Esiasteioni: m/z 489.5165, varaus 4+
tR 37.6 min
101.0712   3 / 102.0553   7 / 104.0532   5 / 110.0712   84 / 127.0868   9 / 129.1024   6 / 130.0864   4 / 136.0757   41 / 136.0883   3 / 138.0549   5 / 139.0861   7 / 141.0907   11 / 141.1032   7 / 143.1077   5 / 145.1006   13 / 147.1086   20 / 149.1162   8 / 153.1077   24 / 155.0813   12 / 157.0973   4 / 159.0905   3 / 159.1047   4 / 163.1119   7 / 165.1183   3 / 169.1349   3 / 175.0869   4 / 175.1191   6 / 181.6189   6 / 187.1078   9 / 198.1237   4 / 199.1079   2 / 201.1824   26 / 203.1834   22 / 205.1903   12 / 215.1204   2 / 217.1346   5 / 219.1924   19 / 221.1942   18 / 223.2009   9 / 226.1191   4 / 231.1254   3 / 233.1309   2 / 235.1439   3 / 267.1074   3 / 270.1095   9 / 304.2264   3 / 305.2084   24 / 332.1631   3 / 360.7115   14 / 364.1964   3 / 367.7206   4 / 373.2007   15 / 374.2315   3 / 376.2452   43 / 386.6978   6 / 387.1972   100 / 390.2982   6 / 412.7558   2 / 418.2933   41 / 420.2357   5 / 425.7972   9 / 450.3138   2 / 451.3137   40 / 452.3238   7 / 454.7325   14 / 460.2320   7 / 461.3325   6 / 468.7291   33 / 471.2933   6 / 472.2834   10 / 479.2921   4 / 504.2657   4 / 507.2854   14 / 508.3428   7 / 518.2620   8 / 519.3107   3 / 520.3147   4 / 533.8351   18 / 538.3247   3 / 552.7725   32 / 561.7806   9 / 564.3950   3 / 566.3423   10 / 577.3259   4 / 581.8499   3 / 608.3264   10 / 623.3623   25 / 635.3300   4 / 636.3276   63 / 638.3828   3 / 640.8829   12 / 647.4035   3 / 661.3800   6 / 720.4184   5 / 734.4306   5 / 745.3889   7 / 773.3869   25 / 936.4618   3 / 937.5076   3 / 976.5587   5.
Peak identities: 451.3137 = y1 +K[+304.2054], 566.3423 = y2 +D, 623.3623 = y3 +G, 720.4184 = y4 +P, 360.7115 = y4^2+, 376.2452 = b1 +[+304.2054]-A, 507.2854 = b2 +M, 636.3276 = b3 +E, 773.3869 = b4 +H, 387.1972 = b4^2+, 468.7291 = b5^2+ +Y, 518.2620 = b6^2+ +V, 561.7806 = b7^2+ +S, 552.7725 = b7-H2O^2+, 479.2921 = a2, 608.3264 = a3, 745.3889 = a4, 127.0868 = internal PG-CO, 155.0813 = internal PG, 187.1078 = internal VS, 267.1074 = internal EH, 102.0553 = E immonium, 104.0532 = M immonium, 110.0712 = H immonium, 136.0757 = Y immonium, 305.2084 = tag ion
Candidates, best first:
1. [+304.2054]-AMEHYVSLPGDK[+304.2054] - 0.99
Modifications: an iTRAQ 8-plex tag on the N-terminus and an iTRAQ 8-plex tag on K12
Chemical formula: C73[13C]14H139N21[15N]2O25S
Theoretical neutral mass: 1954.0444 Da
Matched intensity: 54%
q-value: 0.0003
Protein: All-trans-retinol 13,14-reductase (RETSAT, A0A452DUL4)
Residues: 418-429
Taxon: Capra hircus
Precursor neutral mass: 1954.037 Da
Residues the ladder does not order: none

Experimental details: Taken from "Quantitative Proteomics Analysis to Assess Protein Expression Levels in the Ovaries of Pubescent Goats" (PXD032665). Sample: Capra hircus. Sample conditions: strain: Anhui white goat; material: ovary; itraq mix: prepubertal and pubertal ovaries. Digestion enzyme: trypsin. Instrument | Q Exactive HF.